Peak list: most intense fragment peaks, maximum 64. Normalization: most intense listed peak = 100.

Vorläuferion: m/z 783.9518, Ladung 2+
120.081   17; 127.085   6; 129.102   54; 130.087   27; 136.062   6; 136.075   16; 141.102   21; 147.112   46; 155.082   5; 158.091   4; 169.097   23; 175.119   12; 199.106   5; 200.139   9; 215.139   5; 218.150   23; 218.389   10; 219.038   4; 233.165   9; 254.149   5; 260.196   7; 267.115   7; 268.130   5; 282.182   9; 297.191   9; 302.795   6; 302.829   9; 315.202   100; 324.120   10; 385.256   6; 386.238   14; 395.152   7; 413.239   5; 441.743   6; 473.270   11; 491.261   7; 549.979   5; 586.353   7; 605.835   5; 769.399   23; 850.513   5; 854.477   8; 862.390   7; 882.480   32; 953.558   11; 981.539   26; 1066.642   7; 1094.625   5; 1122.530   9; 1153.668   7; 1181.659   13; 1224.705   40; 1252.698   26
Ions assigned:
147.11	y1
218.15	y2
315.20	y3
386.24	y4
473.27	y5
586.35	y6
769.40	b7
882.48	b8
441.74	b8^2
981.54	b9
1094.63	b10
1181.66	b11
1252.70	b12
129.10	y1-H2O
130.09	y1-NH3
200.14	y2-H2O
297.19	y3-H2O
854.48	a8
1153.67	a11
1224.71	a12
141.10	int AP-CO
169.10	int AP
Possible identities:
- REQGQVALVLSAPAK | 99%
Mods: none; Molecular formula: C68H119N21O21; Calculated monoisotopic mass: 1565.8889 Da; Mass error: +0.1 ppm; Bonds covered: 8 of 14; Protein match: Bifunctional aspartokinase/homoserine dehydrogenase (thrA, B1VJ39); Protein positions: 28-42; Observed mass: 1565.889 Da; Order not shown by the fragments: R1-A7

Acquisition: Species in the dataset: Candida albicans and Proteus mirabilis HI4320. Experimental condition: strain: HI4320; medium: KBM cell culture medium; treatment: none (unconditioned medium); time: 5 h. Proteins were digested with trypsin. Note that the instrument was Q Exactive HF.